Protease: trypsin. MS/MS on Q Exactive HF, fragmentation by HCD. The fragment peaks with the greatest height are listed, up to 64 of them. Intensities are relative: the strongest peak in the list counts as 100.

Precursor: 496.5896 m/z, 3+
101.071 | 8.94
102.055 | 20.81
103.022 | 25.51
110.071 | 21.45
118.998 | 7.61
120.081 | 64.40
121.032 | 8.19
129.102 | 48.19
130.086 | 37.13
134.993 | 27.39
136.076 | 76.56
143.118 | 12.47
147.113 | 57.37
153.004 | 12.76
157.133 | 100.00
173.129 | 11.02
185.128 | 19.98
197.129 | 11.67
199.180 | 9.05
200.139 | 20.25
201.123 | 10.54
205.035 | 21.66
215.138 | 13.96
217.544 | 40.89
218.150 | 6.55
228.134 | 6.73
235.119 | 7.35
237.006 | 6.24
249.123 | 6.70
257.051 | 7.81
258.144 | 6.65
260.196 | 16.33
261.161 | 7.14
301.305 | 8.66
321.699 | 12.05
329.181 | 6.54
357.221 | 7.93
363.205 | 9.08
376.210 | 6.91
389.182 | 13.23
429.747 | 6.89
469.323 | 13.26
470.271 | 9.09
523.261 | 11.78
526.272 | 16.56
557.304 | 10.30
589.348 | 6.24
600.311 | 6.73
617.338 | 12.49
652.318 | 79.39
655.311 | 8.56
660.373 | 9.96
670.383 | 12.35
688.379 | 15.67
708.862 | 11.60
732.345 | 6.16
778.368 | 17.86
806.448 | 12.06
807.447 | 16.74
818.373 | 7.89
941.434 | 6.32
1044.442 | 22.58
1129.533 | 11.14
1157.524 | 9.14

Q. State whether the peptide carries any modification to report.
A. None.

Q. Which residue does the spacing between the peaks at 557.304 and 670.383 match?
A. Peak-to-peak difference 113.079; matches leucine or isoleucine (L/I), residue mass 113.084.

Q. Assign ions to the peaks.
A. 102.055 imm E | 129.102 y1-H2O | 130.086 y1-NH3 | 136.076 imm Y | 147.113 y1 | 157.133 a2 | 185.128 b2 | 260.196 y2 | 357.221 internal ISR | 363.205 y3 | 526.272 y4 | 557.304 b5 | 652.318 y10 2+ | 655.311 y5 | 670.383 b6 | 708.862 y11 2+ | 818.373 y6

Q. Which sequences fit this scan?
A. AISRELYEYCIK (0.99)